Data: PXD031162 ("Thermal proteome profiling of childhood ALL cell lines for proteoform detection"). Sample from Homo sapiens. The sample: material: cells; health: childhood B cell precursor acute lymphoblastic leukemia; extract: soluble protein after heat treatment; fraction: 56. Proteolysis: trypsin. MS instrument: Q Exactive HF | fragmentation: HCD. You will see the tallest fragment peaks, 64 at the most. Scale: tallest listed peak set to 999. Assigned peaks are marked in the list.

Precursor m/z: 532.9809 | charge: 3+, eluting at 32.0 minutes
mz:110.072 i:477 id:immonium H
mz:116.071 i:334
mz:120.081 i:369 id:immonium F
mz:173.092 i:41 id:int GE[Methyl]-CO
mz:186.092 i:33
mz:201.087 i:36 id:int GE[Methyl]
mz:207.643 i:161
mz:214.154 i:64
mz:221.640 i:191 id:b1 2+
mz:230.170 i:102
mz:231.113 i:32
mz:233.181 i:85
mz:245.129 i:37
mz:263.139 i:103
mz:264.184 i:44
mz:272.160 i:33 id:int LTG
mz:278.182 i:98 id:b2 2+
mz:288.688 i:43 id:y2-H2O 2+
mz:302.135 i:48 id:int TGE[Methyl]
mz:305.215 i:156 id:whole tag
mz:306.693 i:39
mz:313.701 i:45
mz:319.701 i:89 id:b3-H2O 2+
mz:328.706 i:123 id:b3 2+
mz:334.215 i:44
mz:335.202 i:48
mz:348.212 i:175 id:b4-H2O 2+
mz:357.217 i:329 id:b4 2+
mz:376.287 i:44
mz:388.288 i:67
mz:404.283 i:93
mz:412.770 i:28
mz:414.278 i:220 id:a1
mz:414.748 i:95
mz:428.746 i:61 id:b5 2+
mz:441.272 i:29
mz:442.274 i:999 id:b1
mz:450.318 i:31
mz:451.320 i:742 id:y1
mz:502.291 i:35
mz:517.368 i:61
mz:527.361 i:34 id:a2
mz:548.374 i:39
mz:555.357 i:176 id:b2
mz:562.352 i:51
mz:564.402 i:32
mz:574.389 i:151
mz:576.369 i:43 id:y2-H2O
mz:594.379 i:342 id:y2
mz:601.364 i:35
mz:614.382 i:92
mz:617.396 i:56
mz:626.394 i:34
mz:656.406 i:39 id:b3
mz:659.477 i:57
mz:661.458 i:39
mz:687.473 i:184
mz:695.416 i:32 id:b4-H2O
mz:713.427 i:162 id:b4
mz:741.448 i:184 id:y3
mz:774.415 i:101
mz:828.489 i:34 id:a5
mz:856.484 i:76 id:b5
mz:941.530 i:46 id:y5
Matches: {"[TMTpro]-HLTGE[Methyl]FE[Methyl]K[TMTpro]": 0.90}
Mods: a TMTpro tag on the N-terminus, methylation on E5, methylation on E7 and a TMTpro tag on K8
Backbone bonds with an ion: 7 of 7
Organism: Homo sapiens
Measured neutral mass: 1595.921 Da
Residues the ladder does not order: none